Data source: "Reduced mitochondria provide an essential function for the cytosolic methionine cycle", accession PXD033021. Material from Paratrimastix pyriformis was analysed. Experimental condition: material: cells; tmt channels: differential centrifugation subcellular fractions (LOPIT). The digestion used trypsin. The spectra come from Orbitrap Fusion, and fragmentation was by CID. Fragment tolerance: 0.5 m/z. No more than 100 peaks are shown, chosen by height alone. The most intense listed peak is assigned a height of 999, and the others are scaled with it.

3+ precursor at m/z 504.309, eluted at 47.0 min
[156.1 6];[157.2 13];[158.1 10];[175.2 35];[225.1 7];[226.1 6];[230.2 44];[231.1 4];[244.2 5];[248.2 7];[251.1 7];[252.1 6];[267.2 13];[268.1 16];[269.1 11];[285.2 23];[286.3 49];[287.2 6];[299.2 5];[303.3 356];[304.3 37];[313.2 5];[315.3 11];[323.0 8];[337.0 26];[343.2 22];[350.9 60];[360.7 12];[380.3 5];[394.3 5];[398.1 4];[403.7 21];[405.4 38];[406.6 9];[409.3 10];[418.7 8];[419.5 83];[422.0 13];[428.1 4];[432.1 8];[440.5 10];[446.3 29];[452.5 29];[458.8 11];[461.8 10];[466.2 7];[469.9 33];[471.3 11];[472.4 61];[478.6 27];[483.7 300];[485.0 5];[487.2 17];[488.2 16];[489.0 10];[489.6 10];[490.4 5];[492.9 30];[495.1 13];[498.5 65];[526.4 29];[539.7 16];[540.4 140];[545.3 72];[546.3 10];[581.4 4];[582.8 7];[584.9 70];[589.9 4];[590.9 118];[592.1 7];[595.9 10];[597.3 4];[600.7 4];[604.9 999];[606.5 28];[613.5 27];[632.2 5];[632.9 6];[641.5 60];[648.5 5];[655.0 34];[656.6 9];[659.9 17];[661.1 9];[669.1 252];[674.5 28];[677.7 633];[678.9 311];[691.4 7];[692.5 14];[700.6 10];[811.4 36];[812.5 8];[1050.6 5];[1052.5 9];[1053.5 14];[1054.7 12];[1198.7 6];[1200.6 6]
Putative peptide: [TMT6plex]-LK[TMT6plex]HELEQR
ID confidence: 0.99
Modifications: a TMT 6/10/11-plex tag on the N-terminus and a TMT 6/10/11-plex tag on K2 | Elemental formula: C61[13C]8H117N17[15N]2O18 | Share of listed intensity explained: 55% | Protein's organism: Paratrimastix pyriformis | Neutral mass: 1509.905 Da | Residues whose order the peaks leave open: none
Assignments: 175.2 = y1+, 303.3 = y2+, 545.3 = y4+, 674.5 = y5+, 811.4 = y6+, 584.9 = y7++, 343.2 = b1+, 350.9 = b2++, 419.5 = b3++, 483.7 = b4++, 540.4 = b5++, 604.9 = b6++, 669.1 = b7++, 285.2 = y2-H2O+, 286.3 = y2-NH3+, 498.5 = precursor-H2O+++, 546.3 = y4+ isotope, 812.5 = y6+ isotope